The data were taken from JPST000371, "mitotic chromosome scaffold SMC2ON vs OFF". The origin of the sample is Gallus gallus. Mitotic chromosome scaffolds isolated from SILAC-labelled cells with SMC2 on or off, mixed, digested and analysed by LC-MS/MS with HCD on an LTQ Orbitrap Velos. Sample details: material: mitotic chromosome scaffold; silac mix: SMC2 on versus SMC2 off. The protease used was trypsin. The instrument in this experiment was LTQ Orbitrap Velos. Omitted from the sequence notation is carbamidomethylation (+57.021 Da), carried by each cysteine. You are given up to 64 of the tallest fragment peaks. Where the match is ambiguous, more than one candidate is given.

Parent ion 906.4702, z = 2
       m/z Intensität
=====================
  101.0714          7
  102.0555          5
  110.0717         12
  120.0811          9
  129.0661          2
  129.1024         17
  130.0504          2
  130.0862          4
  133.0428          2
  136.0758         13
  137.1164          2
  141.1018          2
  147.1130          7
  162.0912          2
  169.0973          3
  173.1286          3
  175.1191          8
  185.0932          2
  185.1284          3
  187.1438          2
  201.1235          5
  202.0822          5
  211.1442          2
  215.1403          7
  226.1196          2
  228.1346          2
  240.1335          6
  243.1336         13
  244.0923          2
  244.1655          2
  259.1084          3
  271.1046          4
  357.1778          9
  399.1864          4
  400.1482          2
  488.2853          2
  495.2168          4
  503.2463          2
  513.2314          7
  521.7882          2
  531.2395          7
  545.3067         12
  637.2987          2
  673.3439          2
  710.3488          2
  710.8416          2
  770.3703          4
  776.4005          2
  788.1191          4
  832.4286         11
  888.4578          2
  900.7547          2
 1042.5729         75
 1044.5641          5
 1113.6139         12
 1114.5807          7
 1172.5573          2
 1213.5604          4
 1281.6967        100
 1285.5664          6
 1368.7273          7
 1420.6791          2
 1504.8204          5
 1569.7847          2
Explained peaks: y1 = 147.11; y6 = 488.29; y7 = 545.31; y10 = 832.43; y12 = 1042.57; y12^2+ = 521.79; y13 = 1113.61; y15 = 1281.70; y16 = 1368.73; y18 = 1569.78; b2 = 243.13; b3 = 357.18; b5 = 531.24; b8 = 770.37; y1-H2O = 129.10; y1-NH3 = 130.09; y18-H2O^2+ = 776.40; b5-H2O = 513.23; b16-H2O = 1420.68; a2 = 215.14; a5 = 503.25; int PA-CO = 141.10; int PA = 169.10; int SP = 185.09; int NS = 202.08; int PL = 211.14; int GGL = 228.13; int PAA = 240.13; int EN = 244.09; E immonium = 102.06
Candidate peptides:
1. IENSSPAAPLGMVGGGGGLK - 0.99
Modifications: none | Theoretical neutral mass: 1810.9247 Da | Mass error: +0.6 ppm | Bonds covered: 10 of 19 | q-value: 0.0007 | Protein's organism: Gallus gallus | Precursor neutral mass: 1810.926 Da | Stretches of unproven order: I1-E2, P6-A7, P9-L10, G11-V13, G15-L19